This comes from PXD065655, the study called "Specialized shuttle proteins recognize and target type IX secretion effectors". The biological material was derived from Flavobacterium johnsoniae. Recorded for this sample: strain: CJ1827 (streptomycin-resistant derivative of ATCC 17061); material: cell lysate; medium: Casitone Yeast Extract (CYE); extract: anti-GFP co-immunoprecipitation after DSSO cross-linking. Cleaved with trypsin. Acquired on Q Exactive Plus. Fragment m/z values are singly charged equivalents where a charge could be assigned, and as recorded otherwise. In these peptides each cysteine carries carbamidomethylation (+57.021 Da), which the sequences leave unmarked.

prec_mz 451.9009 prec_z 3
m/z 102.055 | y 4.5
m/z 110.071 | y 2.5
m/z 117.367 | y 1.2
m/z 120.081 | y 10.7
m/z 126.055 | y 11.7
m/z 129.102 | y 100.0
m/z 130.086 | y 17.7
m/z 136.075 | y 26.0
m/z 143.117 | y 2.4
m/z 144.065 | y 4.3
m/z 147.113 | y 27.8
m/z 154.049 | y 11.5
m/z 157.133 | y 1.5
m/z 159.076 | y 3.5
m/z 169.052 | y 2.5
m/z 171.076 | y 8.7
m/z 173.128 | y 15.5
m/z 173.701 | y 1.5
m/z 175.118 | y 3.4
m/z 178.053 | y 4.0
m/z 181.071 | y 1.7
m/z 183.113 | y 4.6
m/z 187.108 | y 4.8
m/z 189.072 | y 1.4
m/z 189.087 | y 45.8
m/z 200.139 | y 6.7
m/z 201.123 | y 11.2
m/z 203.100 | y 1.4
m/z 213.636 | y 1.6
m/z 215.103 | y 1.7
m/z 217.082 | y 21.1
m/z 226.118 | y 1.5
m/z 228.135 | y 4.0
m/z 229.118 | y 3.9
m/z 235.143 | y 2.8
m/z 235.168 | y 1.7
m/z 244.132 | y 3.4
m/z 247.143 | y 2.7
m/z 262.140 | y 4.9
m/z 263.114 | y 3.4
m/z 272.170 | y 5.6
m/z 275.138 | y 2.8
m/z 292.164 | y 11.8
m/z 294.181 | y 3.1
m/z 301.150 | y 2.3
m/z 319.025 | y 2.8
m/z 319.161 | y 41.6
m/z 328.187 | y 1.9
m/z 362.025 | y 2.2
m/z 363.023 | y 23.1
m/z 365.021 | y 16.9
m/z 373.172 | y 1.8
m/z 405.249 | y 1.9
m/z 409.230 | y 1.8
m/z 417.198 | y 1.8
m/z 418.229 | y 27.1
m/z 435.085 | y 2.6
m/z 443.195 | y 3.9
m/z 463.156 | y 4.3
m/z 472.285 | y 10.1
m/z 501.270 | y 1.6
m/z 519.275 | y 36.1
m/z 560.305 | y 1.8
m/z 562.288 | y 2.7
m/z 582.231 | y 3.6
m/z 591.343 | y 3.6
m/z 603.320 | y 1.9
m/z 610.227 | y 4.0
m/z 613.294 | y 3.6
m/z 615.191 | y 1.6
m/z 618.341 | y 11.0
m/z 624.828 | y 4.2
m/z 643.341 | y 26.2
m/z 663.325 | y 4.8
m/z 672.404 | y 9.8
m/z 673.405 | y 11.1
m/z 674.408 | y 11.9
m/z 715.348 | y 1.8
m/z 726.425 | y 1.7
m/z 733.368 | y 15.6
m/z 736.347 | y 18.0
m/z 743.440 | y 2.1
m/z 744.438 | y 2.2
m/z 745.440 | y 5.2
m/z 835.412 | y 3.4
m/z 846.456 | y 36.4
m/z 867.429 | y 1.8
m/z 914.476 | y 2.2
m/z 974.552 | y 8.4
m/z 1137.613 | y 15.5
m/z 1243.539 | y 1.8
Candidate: SEYKLDVTVGDK [secure, 99%]
Chemical formula: C59H96N14O22
Share of listed intensity explained: 66%
Bond coverage: 10 of 11
Annotation:
  129.102 y1-H2O
  189.087 a2
  319.161 y3
  846.456 y8
  519.275 y5
  147.113 y1
  418.229 y4
  136.075 Y immonium
  217.082 b2
  736.347 b6
  130.086 y1-NH3
  733.368 y7
  1137.613 y10
  173.128 VT-CO internal
  292.164 YK internal
  201.123 VT internal
  618.341 y6
  974.552 y9
  262.140 y2
  187.108 DV-CO internal
  183.113 VT-H2O internal
  102.055 E immonium
  624.828 y11-H2O 2+
  229.118 LD internal
  835.412 b7
  244.132 y2-H2O
  301.150 y3-H2O
  405.249 YKL internal
  328.187 LDV internal
  603.320 b5-H2O
  560.305 y10-H2O 2+
  373.172 TVGD internal
  215.103 DV internal
  501.270 y5-H2O